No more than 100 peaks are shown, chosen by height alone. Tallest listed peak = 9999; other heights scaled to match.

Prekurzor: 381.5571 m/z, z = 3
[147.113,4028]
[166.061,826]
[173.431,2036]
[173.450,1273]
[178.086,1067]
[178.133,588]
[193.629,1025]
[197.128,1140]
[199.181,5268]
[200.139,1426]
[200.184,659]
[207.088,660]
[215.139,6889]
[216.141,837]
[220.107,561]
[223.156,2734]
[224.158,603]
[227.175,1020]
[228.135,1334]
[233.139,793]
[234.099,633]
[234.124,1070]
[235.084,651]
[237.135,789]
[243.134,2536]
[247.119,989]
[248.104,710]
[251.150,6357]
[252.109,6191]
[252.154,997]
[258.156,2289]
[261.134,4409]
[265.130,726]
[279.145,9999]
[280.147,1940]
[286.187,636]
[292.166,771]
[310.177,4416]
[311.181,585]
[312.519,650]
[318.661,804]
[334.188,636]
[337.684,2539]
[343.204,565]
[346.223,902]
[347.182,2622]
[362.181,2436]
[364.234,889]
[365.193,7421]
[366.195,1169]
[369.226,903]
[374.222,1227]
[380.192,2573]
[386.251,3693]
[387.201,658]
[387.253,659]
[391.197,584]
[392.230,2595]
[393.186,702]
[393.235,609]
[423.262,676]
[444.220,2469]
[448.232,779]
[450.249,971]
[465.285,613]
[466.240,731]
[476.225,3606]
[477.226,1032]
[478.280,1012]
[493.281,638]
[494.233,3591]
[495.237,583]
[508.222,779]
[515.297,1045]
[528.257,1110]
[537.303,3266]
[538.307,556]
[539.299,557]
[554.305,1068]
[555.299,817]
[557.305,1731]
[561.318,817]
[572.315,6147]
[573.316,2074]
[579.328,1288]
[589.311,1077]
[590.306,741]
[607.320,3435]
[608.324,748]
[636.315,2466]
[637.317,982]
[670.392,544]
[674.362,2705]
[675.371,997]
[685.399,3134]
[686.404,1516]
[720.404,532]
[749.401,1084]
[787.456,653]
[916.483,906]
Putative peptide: IIEIHNIYK
Estimated confidence: very strong, 99%
Molecular formula: C54H87N13O14; Theoretical neutral mass: 1141.6495 Da; Share of listed intensity explained: 16%; Bonds covered: 6 of 8; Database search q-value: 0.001; Protein's organism: Clostridioides difficile; Residues whose order the peaks leave open: E3-I4
Peak identities: 147.113 -> y1, 310.177 -> y2, 423.262 -> y3, 537.303 -> y4, 674.362 -> y5, 337.684 -> y5^2, 916.483 -> y7, 227.175 -> b2, 720.404 -> b6, 292.166 -> y2-H2O, 199.181 -> a2, 200.184 -> a2 13C, 311.181 -> y2 13C, 538.307 -> y4 13C, 675.371 -> y5 13C

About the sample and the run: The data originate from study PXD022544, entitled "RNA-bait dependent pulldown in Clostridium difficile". Source organism: Clostridioides difficile 630. Recorded for this sample: strain: 630; material: cell lysate; extract: RNA-bait pull-down eluate (streptavidin beads). The protease used was trypsin. The instrument in this experiment was Orbitrap Fusion; ions were fragmented by HCD.